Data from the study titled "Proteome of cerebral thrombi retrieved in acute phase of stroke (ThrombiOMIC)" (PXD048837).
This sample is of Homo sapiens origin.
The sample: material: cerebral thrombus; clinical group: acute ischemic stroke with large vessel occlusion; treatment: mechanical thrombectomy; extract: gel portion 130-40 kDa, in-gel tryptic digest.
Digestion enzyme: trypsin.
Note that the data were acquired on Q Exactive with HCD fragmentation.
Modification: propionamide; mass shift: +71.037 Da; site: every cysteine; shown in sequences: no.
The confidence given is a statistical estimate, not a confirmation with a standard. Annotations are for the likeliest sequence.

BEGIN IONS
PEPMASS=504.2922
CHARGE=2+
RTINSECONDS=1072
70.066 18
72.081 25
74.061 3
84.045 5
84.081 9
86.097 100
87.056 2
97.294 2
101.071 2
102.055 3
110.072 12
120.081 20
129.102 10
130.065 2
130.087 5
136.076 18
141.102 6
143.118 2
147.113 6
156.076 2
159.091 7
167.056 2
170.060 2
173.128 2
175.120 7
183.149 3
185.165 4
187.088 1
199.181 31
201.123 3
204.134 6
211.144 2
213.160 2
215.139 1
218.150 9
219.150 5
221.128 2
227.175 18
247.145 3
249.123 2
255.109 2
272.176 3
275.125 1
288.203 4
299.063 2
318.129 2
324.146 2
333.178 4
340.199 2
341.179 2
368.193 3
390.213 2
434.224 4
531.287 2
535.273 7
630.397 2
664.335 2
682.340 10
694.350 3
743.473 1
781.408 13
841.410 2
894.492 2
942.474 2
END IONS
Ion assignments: 147.113 is y1 | 218.150 is y2 | 333.178 is y3 | 434.224 is y4 | 535.273 is y5 | 682.340 is y6 | 781.408 is y7 | 894.492 is y8 | 227.175 is b2 | 129.102 is y1-H2O | 130.087 is y1-NH3 | 201.123 is y2-NH3 | 664.335 is y6-H2O | 199.181 is a2 | 185.165 is int. LV-CO | 213.160 is int. LV | 219.150 is int. VF-CO | 221.128 is int. FT-CO | 247.145 is int. VF | 249.123 is int. FT | 318.129 is int. TTD | 72.081 is imm V | 74.061 is imm T | 84.081 is imm K-NH3 | 86.097 is imm L/I | 120.081 is imm F
Leading candidate: LLVFTTDAK, probability 99%
Elemental formula: C47H78N10O14 | Precursor mass error: -0.0 ppm | Bond coverage: 8 of 8 | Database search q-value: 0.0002 | Species: Homo sapiens | Observed mass: 1006.570 Da | Stretches of unproven order: none